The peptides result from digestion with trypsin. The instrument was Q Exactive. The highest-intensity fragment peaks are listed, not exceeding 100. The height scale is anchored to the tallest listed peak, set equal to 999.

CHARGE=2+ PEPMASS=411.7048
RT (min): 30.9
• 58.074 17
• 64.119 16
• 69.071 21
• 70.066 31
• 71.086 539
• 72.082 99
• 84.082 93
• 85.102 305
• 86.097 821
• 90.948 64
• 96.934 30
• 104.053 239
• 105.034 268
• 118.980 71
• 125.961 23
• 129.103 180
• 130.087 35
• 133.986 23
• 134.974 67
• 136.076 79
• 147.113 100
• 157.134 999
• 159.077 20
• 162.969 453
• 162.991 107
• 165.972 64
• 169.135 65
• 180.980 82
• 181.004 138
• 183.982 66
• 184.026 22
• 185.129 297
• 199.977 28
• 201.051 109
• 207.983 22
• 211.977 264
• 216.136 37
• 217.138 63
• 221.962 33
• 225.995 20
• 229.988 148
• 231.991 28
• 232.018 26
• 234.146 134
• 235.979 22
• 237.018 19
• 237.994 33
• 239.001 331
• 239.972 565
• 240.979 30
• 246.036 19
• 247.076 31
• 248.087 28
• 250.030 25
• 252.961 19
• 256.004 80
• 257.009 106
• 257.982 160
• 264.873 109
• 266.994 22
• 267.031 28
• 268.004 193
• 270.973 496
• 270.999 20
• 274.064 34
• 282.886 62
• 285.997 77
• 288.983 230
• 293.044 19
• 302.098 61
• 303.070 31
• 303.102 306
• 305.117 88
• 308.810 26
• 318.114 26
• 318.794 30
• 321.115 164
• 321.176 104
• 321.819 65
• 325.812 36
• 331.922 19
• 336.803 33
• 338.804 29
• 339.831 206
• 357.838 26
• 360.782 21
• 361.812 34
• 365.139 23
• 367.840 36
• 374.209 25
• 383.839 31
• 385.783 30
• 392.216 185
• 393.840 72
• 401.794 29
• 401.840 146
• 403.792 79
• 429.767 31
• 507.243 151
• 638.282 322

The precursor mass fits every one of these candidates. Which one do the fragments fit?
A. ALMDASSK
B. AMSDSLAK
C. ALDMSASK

Choice A, ALMDASSK. The matched b and y ions number 7 for A, 1 for B and 5 for C.

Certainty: secure, 99%
Fragment matches:
| m/z | ion |
|---|---|
| 157.134 | a2 |
| 86.097 | Imm-L/I |
| 638.282 | y6 |
| 185.129 | b2 |
| 104.053 | Imm-M |
| 392.216 | y4 |
| 129.103 | y1-H2O |
| 507.243 | y5 |
| 234.146 | y2 |
| 321.176 | y3 |
| 147.113 | y1 |
| 84.082 | Imm-K-NH3 |
| 216.136 | y2-H2O |
| 130.087 | y1-NH3 |
| 318.114 | internal-MDA |
| 374.209 | y4-H2O |